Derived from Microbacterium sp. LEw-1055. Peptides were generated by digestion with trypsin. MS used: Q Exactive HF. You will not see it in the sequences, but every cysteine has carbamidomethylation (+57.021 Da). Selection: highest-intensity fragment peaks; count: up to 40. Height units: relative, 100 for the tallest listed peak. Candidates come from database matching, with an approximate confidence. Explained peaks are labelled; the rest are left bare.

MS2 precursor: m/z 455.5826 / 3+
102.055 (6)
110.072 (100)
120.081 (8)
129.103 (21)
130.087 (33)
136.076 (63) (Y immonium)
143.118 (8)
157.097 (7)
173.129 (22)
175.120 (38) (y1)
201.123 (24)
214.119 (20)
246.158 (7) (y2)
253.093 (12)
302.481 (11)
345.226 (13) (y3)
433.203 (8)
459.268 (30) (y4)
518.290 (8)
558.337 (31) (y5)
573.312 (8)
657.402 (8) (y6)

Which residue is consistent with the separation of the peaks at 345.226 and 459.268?
The interval measures 114.042 and matches asparagine (N), residue mass 114.043.

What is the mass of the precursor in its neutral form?
Computed: 1363.726 Da. Method: (m/z − 1.00728) × 3.

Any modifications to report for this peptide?
Yes, report oxidation on M1.

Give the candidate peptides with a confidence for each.
1) M(+15.99)KPTAYVVNVAR [99%]

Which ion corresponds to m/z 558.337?
The peak at m/z 558.337 belongs to y5, i.e. the last 5 residues (VNVAR), charge 1+.

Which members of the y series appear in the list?
y1, y2, y3, y4, y5 and y6.

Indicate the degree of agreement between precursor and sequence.
By calculation the m/z is 455.5833, which means an error of -1.6 ppm.